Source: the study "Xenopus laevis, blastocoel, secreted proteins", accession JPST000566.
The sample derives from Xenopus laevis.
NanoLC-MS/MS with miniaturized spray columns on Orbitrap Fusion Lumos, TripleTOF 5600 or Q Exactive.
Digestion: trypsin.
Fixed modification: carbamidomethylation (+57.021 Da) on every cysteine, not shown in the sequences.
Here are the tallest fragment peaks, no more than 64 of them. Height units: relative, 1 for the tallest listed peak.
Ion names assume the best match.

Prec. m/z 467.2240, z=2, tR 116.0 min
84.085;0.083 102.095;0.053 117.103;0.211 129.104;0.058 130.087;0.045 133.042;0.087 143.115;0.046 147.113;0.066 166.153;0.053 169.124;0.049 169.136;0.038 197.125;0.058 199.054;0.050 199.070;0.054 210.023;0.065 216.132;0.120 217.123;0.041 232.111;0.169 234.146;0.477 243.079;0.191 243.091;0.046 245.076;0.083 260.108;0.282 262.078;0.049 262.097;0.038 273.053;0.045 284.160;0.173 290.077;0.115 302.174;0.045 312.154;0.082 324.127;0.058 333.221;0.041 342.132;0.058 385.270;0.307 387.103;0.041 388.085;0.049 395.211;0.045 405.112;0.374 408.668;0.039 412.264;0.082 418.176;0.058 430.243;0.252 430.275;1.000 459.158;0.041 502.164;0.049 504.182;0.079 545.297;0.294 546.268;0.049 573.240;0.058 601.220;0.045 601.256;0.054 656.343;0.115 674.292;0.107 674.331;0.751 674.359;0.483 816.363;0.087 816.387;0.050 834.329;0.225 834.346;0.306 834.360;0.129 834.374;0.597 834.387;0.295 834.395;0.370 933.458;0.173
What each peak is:
| m/z | ion |
|---|---|
| 147.113 | y1 |
| 234.146 | y2 |
| 333.221 | y3 |
| 430.275 | y4 |
| 545.297 | y5 |
| 674.331 | y6 |
| 834.360 | y7 |
| 260.108 | b2 |
| 504.182 | b4 |
| 601.220 | b5 |
| 129.104 | y1-H2O |
| 130.087 | y1-NH3 |
| 216.132 | y2-H2O |
| 217.123 | y2-NH3 |
| 412.264 | y4-H2O |
| 656.343 | y6-H2O |
| 816.363 | y7-H2O |
| 408.668 | y7-H2O^2 |
| 232.111 | a2 |
| 573.240 | a5 |
| 284.160 | internal PVS |
| 312.154 | internal DPV |
| 342.132 | internal EDP |
| 387.103 | internal CED-H2O |
| 405.112 | internal CED |
| 502.164 | internal CEDP |
| 133.042 | imm. C(cam) |
Interpretation: VCEDPVSK
Certainty: very strong, 99%
Calculated monoisotopic mass: 932.4273 Da
Mass error: +6.5 ppm
Matched intensity: 50%
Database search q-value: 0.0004
Protein: Albumin-like (LOC121403141, A0A1L8HVA3)
Protein positions: 120-127
Observed mass: 932.433 Da
Order taken from the database: none